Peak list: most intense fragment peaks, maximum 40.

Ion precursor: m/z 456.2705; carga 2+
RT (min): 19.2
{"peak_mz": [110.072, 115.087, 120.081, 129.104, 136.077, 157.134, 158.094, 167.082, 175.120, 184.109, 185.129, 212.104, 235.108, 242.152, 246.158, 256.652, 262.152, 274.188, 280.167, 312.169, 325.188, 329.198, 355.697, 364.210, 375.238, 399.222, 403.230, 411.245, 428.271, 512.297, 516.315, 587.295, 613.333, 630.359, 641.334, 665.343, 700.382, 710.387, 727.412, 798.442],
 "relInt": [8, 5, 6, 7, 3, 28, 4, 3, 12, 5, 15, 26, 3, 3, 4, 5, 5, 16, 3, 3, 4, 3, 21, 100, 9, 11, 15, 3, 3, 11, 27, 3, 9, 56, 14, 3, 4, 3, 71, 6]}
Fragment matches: y1 = 175.120, y2 = 274.188, y3 = 403.230, y4 = 516.315, y5 = 630.359, y6 = 727.412, y6 2+ = 364.210, y7 = 798.442, b2 = 185.129, y1-NH3 = 158.094, y5-NH3 = 613.333, y6-NH3 = 710.387, y6-NH3 2+ = 355.697, a2 = 157.134, internal PN-CO = 184.109, internal PN = 212.104, internal PNI = 325.188
Candidate peptides:
#1 LAPNIEVR [99%]
Explained intensity: 78% | Bond coverage: 7 of 7 | Source protein: L-aspartate oxidase (SAMN02745219_01075, A0A1M6DZP8) | Location: 157-164 | Order not fixed by the main ion series: none

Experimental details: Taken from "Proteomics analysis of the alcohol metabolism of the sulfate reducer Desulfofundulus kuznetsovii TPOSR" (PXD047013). The sample comes from Desulfofundulus sp. TPOSR. Conditions of this sample: strain: TPOSR (DSM 110707); genome: GCF_011393055.1; material: cells; treatment: lactate (20 mM) as electron donor; time: mid-exponential phase. The digest was prepared with trypsin. Fragmentation: HCD; instrument: Orbitrap Exploris 480.